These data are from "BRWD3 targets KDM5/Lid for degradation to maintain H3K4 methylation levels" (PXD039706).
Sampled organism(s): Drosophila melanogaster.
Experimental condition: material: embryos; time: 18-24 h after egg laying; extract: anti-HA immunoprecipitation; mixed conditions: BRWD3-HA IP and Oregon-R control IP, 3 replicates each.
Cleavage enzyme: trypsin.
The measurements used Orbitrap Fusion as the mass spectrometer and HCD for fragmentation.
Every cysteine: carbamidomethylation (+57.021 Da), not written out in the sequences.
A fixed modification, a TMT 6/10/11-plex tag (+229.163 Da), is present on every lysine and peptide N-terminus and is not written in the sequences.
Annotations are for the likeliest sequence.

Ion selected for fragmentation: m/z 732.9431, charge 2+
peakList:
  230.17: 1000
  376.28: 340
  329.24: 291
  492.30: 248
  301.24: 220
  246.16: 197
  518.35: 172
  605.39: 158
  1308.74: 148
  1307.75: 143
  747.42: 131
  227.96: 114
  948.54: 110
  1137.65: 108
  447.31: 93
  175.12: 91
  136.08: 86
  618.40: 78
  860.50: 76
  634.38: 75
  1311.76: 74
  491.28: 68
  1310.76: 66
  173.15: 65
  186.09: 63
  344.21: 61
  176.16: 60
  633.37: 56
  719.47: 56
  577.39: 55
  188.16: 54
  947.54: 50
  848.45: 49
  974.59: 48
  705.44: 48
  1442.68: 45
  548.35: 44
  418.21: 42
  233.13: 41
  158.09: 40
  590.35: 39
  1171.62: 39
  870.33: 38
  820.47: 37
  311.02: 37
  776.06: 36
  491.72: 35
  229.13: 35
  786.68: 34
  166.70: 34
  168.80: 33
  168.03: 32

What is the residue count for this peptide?
It has 9 residues.

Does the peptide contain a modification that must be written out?
No modifications to list.

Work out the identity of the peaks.
376.28 is y1; 447.31 is y2; 518.35 is y3; 633.37 is y4; 747.42 is y5; 860.50 is y6; 329.24 is b1; 492.30 is b2; 605.39 is b3; 947.54 is b6; 301.24 is a1; 577.39 is a3; 136.08 is Y immonium; 230.17 is intact tag

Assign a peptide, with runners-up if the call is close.
VYLLNDAAK (prob. 0.99)

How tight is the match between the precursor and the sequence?
m/z calculated: 732.9450. Resulting error: -2.5 ppm.